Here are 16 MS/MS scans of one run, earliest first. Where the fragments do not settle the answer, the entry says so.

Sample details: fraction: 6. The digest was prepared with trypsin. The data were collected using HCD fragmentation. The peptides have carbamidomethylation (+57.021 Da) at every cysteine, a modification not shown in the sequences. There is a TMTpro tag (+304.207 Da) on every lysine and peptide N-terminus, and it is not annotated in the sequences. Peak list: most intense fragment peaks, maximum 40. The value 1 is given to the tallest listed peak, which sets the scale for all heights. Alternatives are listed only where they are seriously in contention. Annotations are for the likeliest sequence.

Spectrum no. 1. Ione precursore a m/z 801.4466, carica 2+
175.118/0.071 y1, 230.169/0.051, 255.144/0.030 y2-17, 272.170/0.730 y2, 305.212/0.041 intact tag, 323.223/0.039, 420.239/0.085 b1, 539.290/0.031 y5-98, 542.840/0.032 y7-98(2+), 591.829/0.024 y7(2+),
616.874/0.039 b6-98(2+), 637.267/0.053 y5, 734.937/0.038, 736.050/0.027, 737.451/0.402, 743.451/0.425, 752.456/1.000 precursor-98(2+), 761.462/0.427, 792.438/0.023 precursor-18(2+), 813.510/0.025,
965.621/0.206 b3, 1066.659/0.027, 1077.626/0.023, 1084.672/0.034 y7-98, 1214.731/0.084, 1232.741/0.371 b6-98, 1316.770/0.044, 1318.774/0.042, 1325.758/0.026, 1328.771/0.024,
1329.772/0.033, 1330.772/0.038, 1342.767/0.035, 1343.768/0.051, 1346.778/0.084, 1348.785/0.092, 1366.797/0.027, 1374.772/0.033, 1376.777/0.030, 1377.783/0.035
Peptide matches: {"DLKPST(ph)PR": 0.95}

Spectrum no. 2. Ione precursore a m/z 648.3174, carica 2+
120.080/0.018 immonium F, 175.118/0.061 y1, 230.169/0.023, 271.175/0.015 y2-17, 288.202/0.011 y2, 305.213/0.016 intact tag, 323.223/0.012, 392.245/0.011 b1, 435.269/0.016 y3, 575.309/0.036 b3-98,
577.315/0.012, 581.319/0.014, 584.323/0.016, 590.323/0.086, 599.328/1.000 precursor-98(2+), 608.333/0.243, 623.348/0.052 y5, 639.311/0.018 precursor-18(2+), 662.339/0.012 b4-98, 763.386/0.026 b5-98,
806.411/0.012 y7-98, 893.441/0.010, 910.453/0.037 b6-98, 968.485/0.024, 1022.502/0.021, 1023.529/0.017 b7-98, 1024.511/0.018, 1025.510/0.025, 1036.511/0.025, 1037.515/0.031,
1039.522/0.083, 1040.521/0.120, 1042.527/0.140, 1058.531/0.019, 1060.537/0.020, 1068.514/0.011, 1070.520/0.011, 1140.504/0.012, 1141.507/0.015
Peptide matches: {"SNS(ph)STFIR": 0.95}

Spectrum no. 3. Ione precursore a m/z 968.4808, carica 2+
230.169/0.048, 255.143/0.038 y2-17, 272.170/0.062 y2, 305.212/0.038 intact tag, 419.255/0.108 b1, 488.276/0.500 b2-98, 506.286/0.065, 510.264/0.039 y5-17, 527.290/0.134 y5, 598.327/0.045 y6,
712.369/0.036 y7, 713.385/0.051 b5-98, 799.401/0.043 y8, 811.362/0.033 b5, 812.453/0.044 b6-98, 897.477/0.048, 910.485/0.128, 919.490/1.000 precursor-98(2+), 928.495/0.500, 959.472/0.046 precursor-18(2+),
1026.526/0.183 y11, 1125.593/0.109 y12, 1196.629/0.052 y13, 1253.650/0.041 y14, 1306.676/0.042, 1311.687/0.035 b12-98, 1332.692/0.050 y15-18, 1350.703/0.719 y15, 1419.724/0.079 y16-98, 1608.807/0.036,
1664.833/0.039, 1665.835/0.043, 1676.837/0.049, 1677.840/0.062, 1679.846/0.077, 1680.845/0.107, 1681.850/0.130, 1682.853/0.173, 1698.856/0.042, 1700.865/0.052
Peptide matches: {"NS(ph)PGAVGGLSNAPGTPR": 0.99}

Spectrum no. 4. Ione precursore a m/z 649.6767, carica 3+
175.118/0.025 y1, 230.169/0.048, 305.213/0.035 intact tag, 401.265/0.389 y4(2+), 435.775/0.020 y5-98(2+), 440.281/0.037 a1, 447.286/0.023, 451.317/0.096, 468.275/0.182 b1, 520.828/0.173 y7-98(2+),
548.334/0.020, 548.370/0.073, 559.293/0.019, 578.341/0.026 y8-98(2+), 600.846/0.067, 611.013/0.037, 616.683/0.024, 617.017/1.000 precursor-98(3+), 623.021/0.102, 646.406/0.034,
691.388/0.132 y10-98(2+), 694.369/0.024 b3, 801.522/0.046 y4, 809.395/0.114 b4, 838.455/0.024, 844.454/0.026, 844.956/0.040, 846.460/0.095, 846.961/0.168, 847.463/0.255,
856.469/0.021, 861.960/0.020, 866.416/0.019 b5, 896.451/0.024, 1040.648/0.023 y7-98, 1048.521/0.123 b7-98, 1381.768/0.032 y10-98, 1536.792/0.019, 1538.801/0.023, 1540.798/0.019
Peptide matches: {"YPEDGLS(ph)PPKR": 0.99}

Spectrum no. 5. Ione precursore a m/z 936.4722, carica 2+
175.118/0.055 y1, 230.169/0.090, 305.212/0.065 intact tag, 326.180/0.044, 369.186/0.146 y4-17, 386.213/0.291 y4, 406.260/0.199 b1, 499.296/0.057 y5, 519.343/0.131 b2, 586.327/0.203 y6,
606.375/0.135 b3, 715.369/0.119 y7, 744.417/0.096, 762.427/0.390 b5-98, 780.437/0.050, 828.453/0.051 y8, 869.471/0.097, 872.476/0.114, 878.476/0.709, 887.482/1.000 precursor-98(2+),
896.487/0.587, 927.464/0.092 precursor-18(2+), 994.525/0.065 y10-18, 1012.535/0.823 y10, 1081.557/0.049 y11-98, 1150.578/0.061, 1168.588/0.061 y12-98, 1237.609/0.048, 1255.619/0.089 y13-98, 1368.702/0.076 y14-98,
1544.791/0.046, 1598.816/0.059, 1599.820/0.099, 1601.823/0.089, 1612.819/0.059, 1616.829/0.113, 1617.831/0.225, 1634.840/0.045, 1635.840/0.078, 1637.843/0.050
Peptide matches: {"TISSS(ph)PSIESLPGGR": 0.90, "TISSSPS(ph)IESLPGGR": 0.05}
The peaks do not settle the modification site.

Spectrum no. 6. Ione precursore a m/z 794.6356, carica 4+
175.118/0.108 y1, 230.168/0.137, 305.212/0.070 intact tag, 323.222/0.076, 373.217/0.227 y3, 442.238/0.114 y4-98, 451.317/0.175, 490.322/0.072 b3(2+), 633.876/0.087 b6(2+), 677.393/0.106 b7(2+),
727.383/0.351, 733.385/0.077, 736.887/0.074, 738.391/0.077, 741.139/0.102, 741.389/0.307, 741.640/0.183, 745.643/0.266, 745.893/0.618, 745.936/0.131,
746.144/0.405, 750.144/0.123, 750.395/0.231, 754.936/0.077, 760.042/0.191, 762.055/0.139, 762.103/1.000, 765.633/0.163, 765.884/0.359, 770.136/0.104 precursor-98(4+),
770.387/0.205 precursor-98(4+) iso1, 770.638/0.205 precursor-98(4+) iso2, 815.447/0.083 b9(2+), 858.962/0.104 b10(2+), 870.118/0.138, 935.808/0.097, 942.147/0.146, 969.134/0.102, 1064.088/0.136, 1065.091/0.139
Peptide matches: {"KLEESASFESLS(ph)PSSRPDS(ph)PTR": 0.35, "KLEESASFESLSPSS(ph)RPDS(ph)PTR": 0.20, "KLEESASFESLSPS(ph)SRPDS(ph)PTR": 0.20, "other": 0.25}
The peaks do not settle the modification site.

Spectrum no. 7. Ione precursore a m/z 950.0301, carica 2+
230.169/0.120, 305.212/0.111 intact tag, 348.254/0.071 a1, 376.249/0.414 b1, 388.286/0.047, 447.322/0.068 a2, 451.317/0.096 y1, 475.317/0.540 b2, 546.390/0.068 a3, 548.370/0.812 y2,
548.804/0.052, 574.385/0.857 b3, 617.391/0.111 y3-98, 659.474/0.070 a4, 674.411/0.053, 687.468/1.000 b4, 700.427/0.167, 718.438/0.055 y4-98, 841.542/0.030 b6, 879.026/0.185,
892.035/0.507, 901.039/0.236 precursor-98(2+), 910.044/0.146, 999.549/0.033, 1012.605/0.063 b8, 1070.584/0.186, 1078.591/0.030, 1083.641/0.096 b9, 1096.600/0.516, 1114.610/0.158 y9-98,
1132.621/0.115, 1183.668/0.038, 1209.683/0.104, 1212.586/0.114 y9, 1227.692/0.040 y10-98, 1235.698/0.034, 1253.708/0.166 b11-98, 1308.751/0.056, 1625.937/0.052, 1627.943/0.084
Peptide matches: {"AVVLPGGNATS(ph)PK": 0.95}

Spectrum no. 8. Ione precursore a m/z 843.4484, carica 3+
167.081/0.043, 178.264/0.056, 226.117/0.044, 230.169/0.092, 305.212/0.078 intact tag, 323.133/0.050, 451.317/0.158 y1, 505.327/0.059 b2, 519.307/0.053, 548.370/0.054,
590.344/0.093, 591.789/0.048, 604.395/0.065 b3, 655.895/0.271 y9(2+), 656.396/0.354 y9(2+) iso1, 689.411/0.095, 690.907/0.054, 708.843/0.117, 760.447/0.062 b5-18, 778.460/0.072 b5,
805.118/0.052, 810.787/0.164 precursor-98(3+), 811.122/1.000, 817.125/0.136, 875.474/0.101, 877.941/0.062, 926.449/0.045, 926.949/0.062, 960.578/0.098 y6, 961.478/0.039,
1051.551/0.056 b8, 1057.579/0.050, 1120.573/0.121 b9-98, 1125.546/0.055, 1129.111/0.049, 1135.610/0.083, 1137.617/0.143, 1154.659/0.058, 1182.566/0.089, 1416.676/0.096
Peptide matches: {"SLVSSSADS(ph)PPRPPPAFK": 0.90}

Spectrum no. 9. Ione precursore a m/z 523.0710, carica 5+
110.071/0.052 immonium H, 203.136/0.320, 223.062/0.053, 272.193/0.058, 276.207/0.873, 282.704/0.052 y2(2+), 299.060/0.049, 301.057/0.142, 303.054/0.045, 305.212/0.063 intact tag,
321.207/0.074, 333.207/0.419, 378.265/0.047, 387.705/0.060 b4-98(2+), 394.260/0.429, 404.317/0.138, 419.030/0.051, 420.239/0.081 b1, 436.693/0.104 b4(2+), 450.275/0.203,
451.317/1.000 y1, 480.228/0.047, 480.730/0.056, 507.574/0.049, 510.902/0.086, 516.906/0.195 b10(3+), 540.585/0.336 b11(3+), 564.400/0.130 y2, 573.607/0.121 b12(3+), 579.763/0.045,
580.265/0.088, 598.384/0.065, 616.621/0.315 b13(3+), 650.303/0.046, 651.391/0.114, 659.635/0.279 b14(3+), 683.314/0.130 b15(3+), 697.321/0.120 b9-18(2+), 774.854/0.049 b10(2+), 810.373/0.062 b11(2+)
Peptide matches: {"DERS(ph)PQNLSHAVEEALK": 0.90}

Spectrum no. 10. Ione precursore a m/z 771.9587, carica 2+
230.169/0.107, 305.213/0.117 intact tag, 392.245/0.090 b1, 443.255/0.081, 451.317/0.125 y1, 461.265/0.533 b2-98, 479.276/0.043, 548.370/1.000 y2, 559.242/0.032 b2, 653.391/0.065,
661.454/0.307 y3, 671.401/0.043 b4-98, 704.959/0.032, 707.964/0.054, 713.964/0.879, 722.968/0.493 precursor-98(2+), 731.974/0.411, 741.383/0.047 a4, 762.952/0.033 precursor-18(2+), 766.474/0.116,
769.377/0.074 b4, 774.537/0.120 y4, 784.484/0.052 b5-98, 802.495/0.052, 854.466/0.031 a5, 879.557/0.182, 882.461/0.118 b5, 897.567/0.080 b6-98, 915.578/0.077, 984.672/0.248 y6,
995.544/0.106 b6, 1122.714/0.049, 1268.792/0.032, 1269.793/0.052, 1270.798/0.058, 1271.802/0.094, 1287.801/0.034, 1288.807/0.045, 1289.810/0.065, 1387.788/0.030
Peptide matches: {"SS(ph)PIILPK": 0.99}

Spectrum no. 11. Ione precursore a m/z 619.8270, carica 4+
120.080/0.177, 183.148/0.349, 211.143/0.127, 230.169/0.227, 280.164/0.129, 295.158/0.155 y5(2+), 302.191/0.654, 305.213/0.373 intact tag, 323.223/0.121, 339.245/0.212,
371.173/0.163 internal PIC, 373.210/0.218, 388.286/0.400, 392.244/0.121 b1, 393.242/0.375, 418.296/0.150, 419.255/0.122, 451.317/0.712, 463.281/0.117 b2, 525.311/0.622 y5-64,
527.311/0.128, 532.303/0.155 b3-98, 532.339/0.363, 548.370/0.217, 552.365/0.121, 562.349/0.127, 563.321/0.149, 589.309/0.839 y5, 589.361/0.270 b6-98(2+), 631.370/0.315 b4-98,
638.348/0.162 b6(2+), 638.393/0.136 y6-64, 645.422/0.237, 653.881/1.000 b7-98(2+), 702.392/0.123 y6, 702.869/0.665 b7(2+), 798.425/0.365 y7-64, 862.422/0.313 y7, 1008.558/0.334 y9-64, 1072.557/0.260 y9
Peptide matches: {"SAS(ph)VNKEPICLPGIM(ox)R": 0.98}

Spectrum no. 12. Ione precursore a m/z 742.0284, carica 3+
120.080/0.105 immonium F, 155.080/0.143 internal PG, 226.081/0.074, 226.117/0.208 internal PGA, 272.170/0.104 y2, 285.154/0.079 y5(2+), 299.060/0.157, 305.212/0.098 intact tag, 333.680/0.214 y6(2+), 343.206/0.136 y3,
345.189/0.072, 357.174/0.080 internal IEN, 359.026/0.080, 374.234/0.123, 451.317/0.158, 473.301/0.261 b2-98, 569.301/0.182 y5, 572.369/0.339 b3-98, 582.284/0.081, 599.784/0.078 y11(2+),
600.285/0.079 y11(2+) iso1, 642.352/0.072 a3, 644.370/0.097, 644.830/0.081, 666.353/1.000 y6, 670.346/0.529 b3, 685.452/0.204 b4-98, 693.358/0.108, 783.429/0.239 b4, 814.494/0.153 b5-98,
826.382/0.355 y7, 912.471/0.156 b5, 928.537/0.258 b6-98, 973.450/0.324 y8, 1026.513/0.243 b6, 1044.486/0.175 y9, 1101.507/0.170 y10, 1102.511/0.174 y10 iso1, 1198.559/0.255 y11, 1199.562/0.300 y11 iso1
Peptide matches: {"S(ph)VVIENPGAFCPPEAPR": 0.99}

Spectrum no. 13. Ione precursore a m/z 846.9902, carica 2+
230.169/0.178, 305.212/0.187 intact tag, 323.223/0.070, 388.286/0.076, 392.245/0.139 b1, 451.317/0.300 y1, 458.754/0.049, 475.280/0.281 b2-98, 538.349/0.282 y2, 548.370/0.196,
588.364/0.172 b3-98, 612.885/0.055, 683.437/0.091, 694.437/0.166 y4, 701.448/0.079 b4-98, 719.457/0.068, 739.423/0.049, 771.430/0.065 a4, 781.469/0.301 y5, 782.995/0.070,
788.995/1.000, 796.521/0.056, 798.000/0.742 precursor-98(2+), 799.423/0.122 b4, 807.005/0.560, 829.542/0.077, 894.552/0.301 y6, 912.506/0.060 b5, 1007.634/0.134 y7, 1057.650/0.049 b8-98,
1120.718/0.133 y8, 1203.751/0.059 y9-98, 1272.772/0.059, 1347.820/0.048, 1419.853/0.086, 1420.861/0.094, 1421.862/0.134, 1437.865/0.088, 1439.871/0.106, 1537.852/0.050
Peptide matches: {"ST(ph)LIISGVSK": 0.98}

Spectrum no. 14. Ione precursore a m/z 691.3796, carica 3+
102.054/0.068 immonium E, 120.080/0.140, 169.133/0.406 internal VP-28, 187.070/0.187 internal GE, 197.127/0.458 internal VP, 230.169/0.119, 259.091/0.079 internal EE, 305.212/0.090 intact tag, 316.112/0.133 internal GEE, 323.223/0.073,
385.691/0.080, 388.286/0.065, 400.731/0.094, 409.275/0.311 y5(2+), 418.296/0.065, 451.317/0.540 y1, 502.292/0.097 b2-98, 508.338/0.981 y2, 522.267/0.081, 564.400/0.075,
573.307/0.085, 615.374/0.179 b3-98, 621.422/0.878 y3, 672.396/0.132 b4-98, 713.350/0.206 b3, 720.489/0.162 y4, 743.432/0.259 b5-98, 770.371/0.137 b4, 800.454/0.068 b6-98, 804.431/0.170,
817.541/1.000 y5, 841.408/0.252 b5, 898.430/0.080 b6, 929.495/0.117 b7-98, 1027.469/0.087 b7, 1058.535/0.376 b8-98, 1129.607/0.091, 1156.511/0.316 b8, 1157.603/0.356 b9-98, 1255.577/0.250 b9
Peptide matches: {"S(ph)QLGAGEEVPVIGK": 0.98}

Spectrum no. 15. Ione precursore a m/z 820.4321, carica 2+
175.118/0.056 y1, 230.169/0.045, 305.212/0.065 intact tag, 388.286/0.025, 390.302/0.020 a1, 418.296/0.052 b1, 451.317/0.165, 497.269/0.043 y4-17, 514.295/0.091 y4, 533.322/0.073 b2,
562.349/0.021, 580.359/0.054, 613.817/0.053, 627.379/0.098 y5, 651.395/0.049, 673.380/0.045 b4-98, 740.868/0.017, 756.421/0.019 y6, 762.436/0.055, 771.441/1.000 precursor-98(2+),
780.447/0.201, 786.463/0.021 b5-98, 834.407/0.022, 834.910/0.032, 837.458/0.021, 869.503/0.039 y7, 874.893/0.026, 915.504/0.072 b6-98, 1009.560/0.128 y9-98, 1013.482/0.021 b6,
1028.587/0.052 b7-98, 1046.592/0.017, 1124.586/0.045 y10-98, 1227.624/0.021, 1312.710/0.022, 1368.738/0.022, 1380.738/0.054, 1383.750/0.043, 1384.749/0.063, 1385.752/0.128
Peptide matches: {"IDAS(ph)LEIPLER": 0.98}

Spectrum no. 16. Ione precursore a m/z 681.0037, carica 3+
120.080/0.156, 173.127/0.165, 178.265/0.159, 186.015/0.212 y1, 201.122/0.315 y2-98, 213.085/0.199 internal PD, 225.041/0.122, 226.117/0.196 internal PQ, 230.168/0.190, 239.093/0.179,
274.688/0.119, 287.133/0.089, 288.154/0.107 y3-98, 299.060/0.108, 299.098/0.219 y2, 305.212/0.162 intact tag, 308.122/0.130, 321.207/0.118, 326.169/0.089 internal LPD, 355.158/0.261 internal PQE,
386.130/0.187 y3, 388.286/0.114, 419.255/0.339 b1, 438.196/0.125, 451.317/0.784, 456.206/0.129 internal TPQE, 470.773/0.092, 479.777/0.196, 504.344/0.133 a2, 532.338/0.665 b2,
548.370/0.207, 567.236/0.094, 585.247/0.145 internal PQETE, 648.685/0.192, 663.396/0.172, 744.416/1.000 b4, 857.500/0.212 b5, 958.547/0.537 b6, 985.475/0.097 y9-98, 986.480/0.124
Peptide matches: {"NLPDITPQETEISLS(ph)": 0.98}